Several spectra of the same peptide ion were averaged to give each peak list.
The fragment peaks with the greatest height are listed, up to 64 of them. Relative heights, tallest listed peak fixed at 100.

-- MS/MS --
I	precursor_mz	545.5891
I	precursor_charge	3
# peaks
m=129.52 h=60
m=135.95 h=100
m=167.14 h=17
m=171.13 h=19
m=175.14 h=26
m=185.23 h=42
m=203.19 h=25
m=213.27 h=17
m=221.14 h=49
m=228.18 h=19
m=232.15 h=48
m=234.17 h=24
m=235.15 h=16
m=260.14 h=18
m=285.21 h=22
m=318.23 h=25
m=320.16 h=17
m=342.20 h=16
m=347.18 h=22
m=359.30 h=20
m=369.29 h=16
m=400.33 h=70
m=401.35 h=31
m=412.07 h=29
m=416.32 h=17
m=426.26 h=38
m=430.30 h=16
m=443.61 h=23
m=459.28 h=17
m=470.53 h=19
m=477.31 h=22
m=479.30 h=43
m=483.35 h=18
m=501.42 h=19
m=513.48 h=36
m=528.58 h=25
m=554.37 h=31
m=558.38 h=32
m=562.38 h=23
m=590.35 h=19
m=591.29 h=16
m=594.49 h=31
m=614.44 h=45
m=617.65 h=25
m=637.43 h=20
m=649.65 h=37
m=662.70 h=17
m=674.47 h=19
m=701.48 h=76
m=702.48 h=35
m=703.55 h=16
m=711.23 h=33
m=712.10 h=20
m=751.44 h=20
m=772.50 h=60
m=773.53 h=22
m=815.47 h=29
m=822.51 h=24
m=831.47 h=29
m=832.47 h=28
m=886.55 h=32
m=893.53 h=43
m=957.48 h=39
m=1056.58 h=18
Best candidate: YGVQMVAANM[Oxidation]QGHGR, 0.99
Modifications: oxidation on M10 | Calculated mass: 1633.7453 Da | Intensity explained: 31% | Cleavages seen: 12 of 14 | Residues whose order the peaks leave open: Y1-G2, V3-Q4
What each peak is: 175.14 y1, 232.15 y2, 369.29 y3, 185.23 y3++, 426.26 y4, 554.37 y5, 701.48 y6, 815.47 y7, 886.55 y8, 957.48 y9, 479.30 y9++, 1056.58 y10, 594.49 y11++, 221.14 b2, 203.19 b2-H2O, 430.30 b4-H2O, 320.16 b3 or y9+++

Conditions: Sample species: Zea mays. Fragmentation was carried out by HCD. Fragment masses are of low resolution, good to about 0.5 m/z.